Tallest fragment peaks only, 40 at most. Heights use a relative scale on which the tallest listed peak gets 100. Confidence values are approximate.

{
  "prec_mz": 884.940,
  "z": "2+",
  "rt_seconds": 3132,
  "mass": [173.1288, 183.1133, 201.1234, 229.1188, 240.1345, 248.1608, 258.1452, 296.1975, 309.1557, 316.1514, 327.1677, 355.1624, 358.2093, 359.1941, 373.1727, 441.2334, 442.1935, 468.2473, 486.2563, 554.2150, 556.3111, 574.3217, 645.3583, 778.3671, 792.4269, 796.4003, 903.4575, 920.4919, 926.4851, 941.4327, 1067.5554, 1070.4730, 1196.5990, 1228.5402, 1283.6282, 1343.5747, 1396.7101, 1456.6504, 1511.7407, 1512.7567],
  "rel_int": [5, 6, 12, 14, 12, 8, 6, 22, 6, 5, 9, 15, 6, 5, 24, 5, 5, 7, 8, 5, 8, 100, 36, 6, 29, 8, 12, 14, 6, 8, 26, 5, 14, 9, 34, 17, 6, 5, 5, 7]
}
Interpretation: GSIDLSEFQFAPTQTK
Probability correct: 0.99
Other possibilities: none
PTMs: none
Formula: C79H121N19O27
Theoretical neutral mass: 1767.8679 Da
Matched intensity: 81%
Protein: Band 4.1-like protein 2 (EPB41L2, O43491)
Location: 354-369
Assignments: 248.16 y2; 574.32 y5; 645.36 y6; 792.43 y7; 920.49 y8; 1067.56 y9; 1196.60 y10; 1283.63 y11; 1396.71 y12; 1511.74 y13; 258.15 b3; 373.17 b4; 486.26 b5; 358.21 y3-18; 359.19 y3-17; 556.31 y5-18; 903.46 y8-17; 240.13 b3-18; 355.16 b4-18; 468.25 b5-18; 173.13 int. SI-28; 183.11 int. SI-18; 201.12 int. SI; 229.12 int. ID; 309.16 int. PTQ-18; 316.15 int. SID; 327.17 int. PTQ; 1512.76 y13 isotope

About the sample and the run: Sample source (organism): Homo sapiens. Fragment ions were generated by HCD.